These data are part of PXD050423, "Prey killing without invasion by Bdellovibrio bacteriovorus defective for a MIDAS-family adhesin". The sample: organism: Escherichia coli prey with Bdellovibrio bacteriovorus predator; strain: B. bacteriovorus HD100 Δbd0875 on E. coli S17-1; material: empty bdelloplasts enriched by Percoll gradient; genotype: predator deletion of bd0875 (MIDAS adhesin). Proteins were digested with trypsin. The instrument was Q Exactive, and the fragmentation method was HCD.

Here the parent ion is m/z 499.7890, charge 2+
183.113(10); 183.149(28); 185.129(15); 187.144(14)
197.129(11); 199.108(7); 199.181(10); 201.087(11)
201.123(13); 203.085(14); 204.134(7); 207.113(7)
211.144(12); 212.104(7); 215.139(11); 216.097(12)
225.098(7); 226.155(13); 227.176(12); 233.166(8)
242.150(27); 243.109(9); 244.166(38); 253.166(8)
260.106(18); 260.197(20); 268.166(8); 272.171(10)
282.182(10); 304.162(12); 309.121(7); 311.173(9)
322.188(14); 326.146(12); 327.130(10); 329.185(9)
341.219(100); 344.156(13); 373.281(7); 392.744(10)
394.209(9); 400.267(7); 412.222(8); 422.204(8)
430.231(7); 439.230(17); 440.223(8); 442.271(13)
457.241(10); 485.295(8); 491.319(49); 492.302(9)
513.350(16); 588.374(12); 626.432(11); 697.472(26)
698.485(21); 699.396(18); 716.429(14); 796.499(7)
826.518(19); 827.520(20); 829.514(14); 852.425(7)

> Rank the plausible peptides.
MAGIALTPPK 0.98

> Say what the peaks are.
341.22 = y3, 244.17 = y2, 242.15 = int. AGI, 260.11 = b3, 203.09 = b2, 442.27 = y4, 226.16 = y2-H2O, 796.50 = y8